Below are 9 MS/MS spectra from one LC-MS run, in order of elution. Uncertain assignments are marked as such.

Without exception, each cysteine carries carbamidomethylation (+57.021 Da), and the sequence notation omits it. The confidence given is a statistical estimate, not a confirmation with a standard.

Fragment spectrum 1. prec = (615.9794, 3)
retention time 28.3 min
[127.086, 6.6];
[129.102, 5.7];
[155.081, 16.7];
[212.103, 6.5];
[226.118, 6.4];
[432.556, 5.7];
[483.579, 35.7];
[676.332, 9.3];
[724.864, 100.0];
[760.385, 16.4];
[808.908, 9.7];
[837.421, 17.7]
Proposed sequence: ATGPAPGPTGEREPAAGPGR (90%)
Precursor mass error: +1.9 ppm
Matched intensity: 77%
Protein match: Microtubule-associated protein 6 (MAP6, Q96JE9)
Residues: 82-101
Organism: Homo sapiens
Order not shown by the fragments: A1-T2, G7-R20
Fragment annotation:
[127.086, 6.6] (?);
[129.102, 5.7] (?);
[155.081, 16.7] (b2-H2O);
[212.103, 6.5] (b3-H2O);
[226.118, 6.4] (int. GPA);
[432.556, 5.7] (?);
[483.579, 35.7] (?);
[676.332, 9.3] (y14^2);
[724.864, 100.0] (y15^2);
[760.385, 16.4] (y16^2);
[808.908, 9.7] (y17^2);
[837.421, 17.7] (y18^2)

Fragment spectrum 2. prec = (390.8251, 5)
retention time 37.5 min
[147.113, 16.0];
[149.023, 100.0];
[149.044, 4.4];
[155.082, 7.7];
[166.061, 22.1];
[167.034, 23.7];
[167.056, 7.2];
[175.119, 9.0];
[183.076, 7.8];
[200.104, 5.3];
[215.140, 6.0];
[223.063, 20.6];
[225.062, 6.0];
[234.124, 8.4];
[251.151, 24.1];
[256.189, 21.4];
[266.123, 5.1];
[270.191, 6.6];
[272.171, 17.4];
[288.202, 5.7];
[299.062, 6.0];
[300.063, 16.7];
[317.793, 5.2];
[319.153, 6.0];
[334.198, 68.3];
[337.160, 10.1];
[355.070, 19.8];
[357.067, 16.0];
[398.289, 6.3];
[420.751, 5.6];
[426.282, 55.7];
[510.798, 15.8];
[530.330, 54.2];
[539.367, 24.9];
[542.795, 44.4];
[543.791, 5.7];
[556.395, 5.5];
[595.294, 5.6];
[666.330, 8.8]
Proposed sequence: IRVGLQAQPM[+15.9949]HSELVKK (90%)
Precursor mass error: +0.5 ppm
Matched intensity: 25%
Order not shown by the fragments: I1-R2, V3-G4, Q6-Q8, P9-M10, H11-K16
Fragment annotation:
[147.113, 16.0] (y1);
[149.023, 100.0] (?);
[149.044, 4.4] (?);
[155.082, 7.7] (?);
[166.061, 22.1] (?);
[167.034, 23.7] (?);
[167.056, 7.2] (?);
[175.119, 9.0] (?);
[183.076, 7.8] (?);
[200.104, 5.3] (?);
[215.140, 6.0] (?);
[223.063, 20.6] (?);
[225.062, 6.0] (?);
[234.124, 8.4] (?);
[251.151, 24.1] (?);
[256.189, 21.4] (?);
[266.123, 5.1] (?);
[270.191, 6.6] (b2);
[272.171, 17.4] (?);
[288.202, 5.7] (?);
[299.062, 6.0] (?);
[300.063, 16.7] (?);
[317.793, 5.2] (?);
[319.153, 6.0] (?);
[334.198, 68.3] (?);
[337.160, 10.1] (?);
[355.070, 19.8] (?);
[357.067, 16.0] (?);
[398.289, 6.3] (a4);
[420.751, 5.6] (y7^2);
[426.282, 55.7] (b4);
[510.798, 15.8] (y9-CH4SO^2);
[530.330, 54.2] (?);
[539.367, 24.9] (b5);
[542.795, 44.4] (y9^2);
[543.791, 5.7] (?);
[556.395, 5.5] (?);
[595.294, 5.6] (?);
[666.330, 8.8] (?)

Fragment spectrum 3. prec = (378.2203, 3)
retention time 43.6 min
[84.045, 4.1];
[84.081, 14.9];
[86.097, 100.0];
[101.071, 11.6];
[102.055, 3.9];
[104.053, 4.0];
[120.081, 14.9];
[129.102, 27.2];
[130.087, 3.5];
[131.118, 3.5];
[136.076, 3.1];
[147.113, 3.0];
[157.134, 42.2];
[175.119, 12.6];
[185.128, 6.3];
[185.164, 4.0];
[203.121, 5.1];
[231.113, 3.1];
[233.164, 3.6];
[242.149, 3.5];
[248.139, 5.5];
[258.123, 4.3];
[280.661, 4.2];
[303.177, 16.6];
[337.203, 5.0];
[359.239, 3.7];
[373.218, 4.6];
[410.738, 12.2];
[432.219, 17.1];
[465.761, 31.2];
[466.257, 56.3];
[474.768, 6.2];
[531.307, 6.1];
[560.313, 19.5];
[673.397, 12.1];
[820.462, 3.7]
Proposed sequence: ALQFLKEQR (99%)
Precursor mass error: -0.9 ppm
Matched intensity: 84%
Order not shown by the fragments: none
Fragment annotation:
[84.045, 4.1] (E-H2O immonium);
[84.081, 14.9] (K-NH3 immonium);
[86.097, 100.0] (L/I immonium);
[101.071, 11.6] (Q immonium);
[102.055, 3.9] (E immonium);
[104.053, 4.0] (?);
[120.081, 14.9] (F immonium);
[129.102, 27.2] (?);
[130.087, 3.5] (?);
[131.118, 3.5] (?);
[136.076, 3.1] (?);
[147.113, 3.0] (?);
[157.134, 42.2] (a2);
[175.119, 12.6] (y1);
[185.128, 6.3] (b2);
[185.164, 4.0] (?);
[203.121, 5.1] (?);
[231.113, 3.1] (?);
[233.164, 3.6] (?);
[242.149, 3.5] (int. LQ);
[248.139, 5.5] (?);
[258.123, 4.3] (?);
[280.661, 4.2] (y4^2);
[303.177, 16.6] (y2);
[337.203, 5.0] (y5^2);
[359.239, 3.7] (?);
[373.218, 4.6] (?);
[410.738, 12.2] (y6^2);
[432.219, 17.1] (y3);
[465.761, 31.2] (y7-H2O^2);
[466.257, 56.3] (y7-NH3^2);
[474.768, 6.2] (y7^2);
[531.307, 6.1] (y8^2);
[560.313, 19.5] (y4);
[673.397, 12.1] (y5);
[820.462, 3.7] (y6)

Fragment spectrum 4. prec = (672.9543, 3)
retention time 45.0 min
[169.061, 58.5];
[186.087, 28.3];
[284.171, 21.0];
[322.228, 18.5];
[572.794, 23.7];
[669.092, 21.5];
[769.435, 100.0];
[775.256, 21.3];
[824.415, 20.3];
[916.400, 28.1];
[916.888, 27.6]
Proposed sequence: GQPCNACGDQCPGFALHK (60%); else something else (40%)
Fragment annotation:
[169.061, 58.5] (b2-NH3);
[186.087, 28.3] (b2);
[284.171, 21.0] (y2);
[322.228, 18.5] (?);
[572.794, 23.7] (?);
[669.092, 21.5] (?);
[769.435, 100.0] (y7);
[775.256, 21.3] (?);
[824.415, 20.3] (?);
[916.400, 28.1] (y16^2);
[916.888, 27.6] (?)

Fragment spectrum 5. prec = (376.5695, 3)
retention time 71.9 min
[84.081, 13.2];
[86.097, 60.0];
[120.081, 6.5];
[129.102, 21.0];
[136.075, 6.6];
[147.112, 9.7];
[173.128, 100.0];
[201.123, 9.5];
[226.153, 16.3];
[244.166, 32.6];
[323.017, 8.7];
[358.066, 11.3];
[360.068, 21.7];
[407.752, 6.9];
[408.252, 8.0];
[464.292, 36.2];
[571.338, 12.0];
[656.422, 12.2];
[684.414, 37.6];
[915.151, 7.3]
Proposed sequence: SLLGRPFLPK (90%)
Precursor mass error: +0.4 ppm
Matched intensity: 71%
Order not shown by the fragments: S1-L2, G4-L8
Fragment annotation:
[84.081, 13.2] (K-NH3 immonium);
[86.097, 60.0] (L/I immonium);
[120.081, 6.5] (F immonium);
[129.102, 21.0] (y1-H2O);
[136.075, 6.6] (?);
[147.112, 9.7] (y1);
[173.128, 100.0] (a2);
[201.123, 9.5] (b2);
[226.153, 16.3] (y2-H2O);
[244.166, 32.6] (y2);
[323.017, 8.7] (?);
[358.066, 11.3] (?);
[360.068, 21.7] (?);
[407.752, 6.9] (y7^2);
[408.252, 8.0] (?);
[464.292, 36.2] (y8^2);
[571.338, 12.0] (?);
[656.422, 12.2] (?);
[684.414, 37.6] (?);
[915.151, 7.3] (?)

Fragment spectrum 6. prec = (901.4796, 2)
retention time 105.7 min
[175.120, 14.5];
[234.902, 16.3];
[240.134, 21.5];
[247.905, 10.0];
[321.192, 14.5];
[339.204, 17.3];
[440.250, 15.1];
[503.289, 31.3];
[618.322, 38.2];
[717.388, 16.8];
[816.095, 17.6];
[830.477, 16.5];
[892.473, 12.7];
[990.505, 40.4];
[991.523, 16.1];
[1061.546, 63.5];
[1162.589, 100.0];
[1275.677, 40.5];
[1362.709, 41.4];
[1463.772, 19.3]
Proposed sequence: LGGPKETPPNGNLSPAPR (90%)
Precursor mass error: -2.0 ppm
Matched intensity: 40%
Protein match: Protein PRRC2A (PRRC2A, P48634)
Residues: 991-1008
Organism: Homo sapiens
Order not shown by the fragments: L1-N10, G11-N12, P15-P17
Fragment annotation:
[175.120, 14.5] (y1);
[234.902, 16.3] (?);
[240.134, 21.5] (?);
[247.905, 10.0] (?);
[321.192, 14.5] (?);
[339.204, 17.3] (?);
[440.250, 15.1] (?);
[503.289, 31.3] (?);
[618.322, 38.2] (?);
[717.388, 16.8] (?);
[816.095, 17.6] (?);
[830.477, 16.5] (?);
[892.473, 12.7] (p-H2O^2);
[990.505, 40.4] (?);
[991.523, 16.1] (b10);
[1061.546, 63.5] (?);
[1162.589, 100.0] (b12);
[1275.677, 40.5] (b13);
[1362.709, 41.4] (b14);
[1463.772, 19.3] (?)

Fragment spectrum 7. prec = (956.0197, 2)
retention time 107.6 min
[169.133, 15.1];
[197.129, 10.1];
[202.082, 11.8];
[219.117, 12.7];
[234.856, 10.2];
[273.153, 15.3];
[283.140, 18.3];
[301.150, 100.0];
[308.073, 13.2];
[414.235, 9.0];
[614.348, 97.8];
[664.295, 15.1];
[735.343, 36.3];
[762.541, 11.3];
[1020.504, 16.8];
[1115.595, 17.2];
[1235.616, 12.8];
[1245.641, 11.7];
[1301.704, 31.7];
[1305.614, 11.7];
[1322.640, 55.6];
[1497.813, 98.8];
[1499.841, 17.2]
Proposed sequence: NSVLPVSVTSEALPQELK (90%)
Precursor mass error: -5.9 ppm
Matched intensity: 65%
Protein match: Isoform 2 of LIM domain only protein 7 (LMO7, Q8WWI1-2)
Residues: 1605-1622
Organism: Homo sapiens
Order not shown by the fragments: N1-S2, P5-V6, S7-V8, T9-L13, P14-K18
Fragment annotation:
[169.133, 15.1] (int. PV-CO);
[197.129, 10.1] (int. PV);
[202.082, 11.8] (b2);
[219.117, 12.7] (?);
[234.856, 10.2] (?);
[273.153, 15.3] (a3);
[283.140, 18.3] (b3-H2O);
[301.150, 100.0] (b3);
[308.073, 13.2] (?);
[414.235, 9.0] (b4);
[614.348, 97.8] (y5);
[664.295, 15.1] (?);
[735.343, 36.3] (?);
[762.541, 11.3] (?);
[1020.504, 16.8] (?);
[1115.595, 17.2] (y10);
[1235.616, 12.8] (?);
[1245.641, 11.7] (?);
[1301.704, 31.7] (y12);
[1305.614, 11.7] (?);
[1322.640, 55.6] (?);
[1497.813, 98.8] (y14);
[1499.841, 17.2] (?)

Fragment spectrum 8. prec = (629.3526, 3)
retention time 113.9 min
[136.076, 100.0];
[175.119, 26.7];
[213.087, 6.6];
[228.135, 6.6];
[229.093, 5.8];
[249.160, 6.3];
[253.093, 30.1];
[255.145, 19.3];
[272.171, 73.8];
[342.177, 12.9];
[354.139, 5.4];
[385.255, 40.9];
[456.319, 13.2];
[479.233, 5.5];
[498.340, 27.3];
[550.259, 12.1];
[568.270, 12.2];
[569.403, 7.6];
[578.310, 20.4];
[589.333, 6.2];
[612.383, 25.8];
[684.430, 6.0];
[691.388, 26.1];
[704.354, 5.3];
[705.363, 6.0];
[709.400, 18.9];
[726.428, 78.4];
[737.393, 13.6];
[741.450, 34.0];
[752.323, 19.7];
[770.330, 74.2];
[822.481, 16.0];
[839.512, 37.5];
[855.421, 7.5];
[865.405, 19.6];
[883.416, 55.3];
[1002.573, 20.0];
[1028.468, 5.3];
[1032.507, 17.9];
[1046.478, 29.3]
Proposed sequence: NNLHVLPDELGDLPLVK (99%)
Precursor mass error: +2.7 ppm
Matched intensity: 16%
Order not shown by the fragments: P7-E9, P14-K17
Fragment annotation:
[136.076, 100.0] (?);
[175.119, 26.7] (?);
[213.087, 6.6] (?);
[228.135, 6.6] (?);
[229.093, 5.8] (b2);
[249.160, 6.3] (?);
[253.093, 30.1] (?);
[255.145, 19.3] (?);
[272.171, 73.8] (?);
[342.177, 12.9] (b3);
[354.139, 5.4] (?);
[385.255, 40.9] (?);
[456.319, 13.2] (y4);
[479.233, 5.5] (b4);
[498.340, 27.3] (?);
[550.259, 12.1] (?);
[568.270, 12.2] (?);
[569.403, 7.6] (y5);
[578.310, 20.4] (b5);
[589.333, 6.2] (y11-H2O^2);
[612.383, 25.8] (?);
[684.430, 6.0] (y6);
[691.388, 26.1] (b6);
[704.354, 5.3] (?);
[705.363, 6.0] (?);
[709.400, 18.9] (?);
[726.428, 78.4] (?);
[737.393, 13.6] (?);
[741.450, 34.0] (y7);
[752.323, 19.7] (?);
[770.330, 74.2] (?);
[822.481, 16.0] (?);
[839.512, 37.5] (?);
[855.421, 7.5] (?);
[865.405, 19.6] (?);
[883.416, 55.3] (?);
[1002.573, 20.0] (?);
[1028.468, 5.3] (?);
[1032.507, 17.9] (b9);
[1046.478, 29.3] (?)

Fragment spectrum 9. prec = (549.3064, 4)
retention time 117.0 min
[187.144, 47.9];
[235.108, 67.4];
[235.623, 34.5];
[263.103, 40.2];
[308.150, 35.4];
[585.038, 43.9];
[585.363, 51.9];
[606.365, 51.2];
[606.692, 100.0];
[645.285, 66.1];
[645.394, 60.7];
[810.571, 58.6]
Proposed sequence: FDDPGLM[+15.9949]LM[+15.9949]GFKPLVLLKK (90%)
Precursor mass error: +1.1 ppm
Matched intensity: 52%
Protein match: X-ray repair cross-complementing protein 6 (XRCC6, P12956)
Residues: 340-358
Organism: Homo sapiens
Order not shown by the fragments: F1-D2, P4-L6, M7-L8, M9-K12, P13-K19
Fragment annotation:
[187.144, 47.9] (?);
[235.108, 67.4] (a2);
[235.623, 34.5] (?);
[263.103, 40.2] (b2);
[308.150, 35.4] (?);
[585.038, 43.9] (?);
[585.363, 51.9] (?);
[606.365, 51.2] (y16^3);
[606.692, 100.0] (?);
[645.285, 66.1] (b6);
[645.394, 60.7] (y11^2);
[810.571, 58.6] (y7)

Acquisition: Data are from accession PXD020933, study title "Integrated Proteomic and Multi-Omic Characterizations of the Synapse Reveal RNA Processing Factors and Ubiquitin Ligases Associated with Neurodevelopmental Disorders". Species in the dataset: Homo sapiens and Mus musculus. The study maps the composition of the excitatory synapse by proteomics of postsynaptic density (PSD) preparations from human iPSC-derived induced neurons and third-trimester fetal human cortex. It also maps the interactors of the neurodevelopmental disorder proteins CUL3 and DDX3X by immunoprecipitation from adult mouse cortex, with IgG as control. Recorded for this sample: material: fetal cortex; time: third trimester; extract: postsynaptic density fraction. Proteolytic enzyme: trypsin. Peptides were fragmented with HCD and the spectra were recorded on Q Exactive.